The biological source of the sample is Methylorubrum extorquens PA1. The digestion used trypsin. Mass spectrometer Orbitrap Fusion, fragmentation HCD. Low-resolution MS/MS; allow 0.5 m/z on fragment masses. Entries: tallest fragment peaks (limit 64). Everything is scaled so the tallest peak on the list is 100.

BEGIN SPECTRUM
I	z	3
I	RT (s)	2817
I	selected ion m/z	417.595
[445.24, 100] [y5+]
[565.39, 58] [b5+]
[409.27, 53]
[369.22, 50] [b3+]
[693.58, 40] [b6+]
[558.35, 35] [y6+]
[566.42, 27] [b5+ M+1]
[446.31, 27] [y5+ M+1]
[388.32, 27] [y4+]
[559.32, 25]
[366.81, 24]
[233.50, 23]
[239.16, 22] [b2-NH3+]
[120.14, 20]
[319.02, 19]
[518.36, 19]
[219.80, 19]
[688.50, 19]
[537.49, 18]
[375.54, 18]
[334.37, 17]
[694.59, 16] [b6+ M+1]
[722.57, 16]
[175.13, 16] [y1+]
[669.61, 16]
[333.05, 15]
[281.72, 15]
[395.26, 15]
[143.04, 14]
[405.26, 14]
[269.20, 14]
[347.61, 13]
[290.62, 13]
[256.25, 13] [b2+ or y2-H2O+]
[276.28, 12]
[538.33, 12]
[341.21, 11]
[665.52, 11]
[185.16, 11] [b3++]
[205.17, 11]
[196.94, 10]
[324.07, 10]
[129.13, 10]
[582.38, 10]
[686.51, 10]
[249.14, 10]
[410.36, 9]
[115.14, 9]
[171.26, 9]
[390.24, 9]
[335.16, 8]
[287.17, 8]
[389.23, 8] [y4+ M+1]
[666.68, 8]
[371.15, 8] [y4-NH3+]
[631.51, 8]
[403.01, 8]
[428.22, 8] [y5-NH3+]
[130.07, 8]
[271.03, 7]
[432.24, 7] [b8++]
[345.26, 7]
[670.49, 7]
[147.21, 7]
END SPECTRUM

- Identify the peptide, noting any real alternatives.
  1. VRLPVQLGGGVR (confidence 99%)